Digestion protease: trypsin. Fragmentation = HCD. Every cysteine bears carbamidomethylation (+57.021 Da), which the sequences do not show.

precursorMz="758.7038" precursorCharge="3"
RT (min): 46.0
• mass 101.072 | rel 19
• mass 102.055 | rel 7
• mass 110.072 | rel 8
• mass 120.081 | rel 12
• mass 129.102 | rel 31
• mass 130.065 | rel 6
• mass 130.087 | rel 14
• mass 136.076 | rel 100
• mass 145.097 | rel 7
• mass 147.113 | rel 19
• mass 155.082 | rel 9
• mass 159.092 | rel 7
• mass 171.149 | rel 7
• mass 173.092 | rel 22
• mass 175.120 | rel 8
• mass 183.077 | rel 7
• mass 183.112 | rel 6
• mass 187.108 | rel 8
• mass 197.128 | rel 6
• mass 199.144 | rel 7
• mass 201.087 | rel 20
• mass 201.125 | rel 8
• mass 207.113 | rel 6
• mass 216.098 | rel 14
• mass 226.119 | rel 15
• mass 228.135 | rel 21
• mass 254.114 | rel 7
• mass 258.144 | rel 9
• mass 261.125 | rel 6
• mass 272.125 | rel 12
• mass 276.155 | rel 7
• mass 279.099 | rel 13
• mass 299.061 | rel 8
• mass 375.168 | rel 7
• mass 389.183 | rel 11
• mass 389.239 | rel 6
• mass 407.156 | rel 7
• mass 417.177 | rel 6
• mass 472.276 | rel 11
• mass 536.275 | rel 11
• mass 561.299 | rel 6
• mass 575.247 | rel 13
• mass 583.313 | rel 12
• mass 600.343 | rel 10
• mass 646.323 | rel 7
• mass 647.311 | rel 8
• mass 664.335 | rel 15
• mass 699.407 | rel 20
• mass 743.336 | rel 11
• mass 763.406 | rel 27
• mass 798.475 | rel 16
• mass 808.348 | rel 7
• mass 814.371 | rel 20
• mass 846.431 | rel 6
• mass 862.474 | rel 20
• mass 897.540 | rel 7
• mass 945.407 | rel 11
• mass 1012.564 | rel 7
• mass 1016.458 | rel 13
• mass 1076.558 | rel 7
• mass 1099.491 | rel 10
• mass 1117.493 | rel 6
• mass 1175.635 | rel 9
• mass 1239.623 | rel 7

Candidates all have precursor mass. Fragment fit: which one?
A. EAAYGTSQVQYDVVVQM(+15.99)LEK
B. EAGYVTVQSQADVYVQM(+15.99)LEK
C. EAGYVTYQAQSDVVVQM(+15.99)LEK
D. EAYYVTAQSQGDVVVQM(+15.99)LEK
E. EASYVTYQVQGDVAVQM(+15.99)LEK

EAAYGTSQVQYDVVVQM(+15.99)LEK, choice A. In terms of matched b and y ions, the counts are 12 for A, 7 for B, 10 for C, 9 for D and 8 for E.

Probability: 0.99
Matched peaks: 101.072 = Imm-Q, 102.055 = a1, 129.102 = y1-H2O, 130.087 = y1-NH3, 136.076 = Imm-Y, 147.113 = y1, 171.149 = int(VV-CO), 173.092 = a2, 183.077 = b2-H2O, 199.144 = int(VV), 201.087 = b2, 216.098 = int(SQ), 228.135 = int(QV), 254.114 = b3-H2O, 258.144 = y2-H2O, 261.125 = int(M(+15.99)L), 272.125 = b3, 276.155 = y2, 279.099 = int(YD), 375.168 = int(VQM(+15.99)), 389.183 = int(QM(+15.99)L), 389.239 = y3, 407.156 = int(QYD), 417.177 = b4-H2O, 472.276 = y8-H2O++, 536.275 = y4, 575.247 = b6-H2O, 646.323 = y5-H2O, 647.311 = y5-NH3, 664.335 = y5, 699.407 = y6-CH4SO, 763.406 = y6, 798.475 = y7-CH4SO, 808.348 = b8, 862.474 = y7, 897.540 = y8-CH4SO, 1012.564 = y9-CH4SO, 1076.558 = y9, 1175.635 = y10-CH4SO, 1239.623 = y10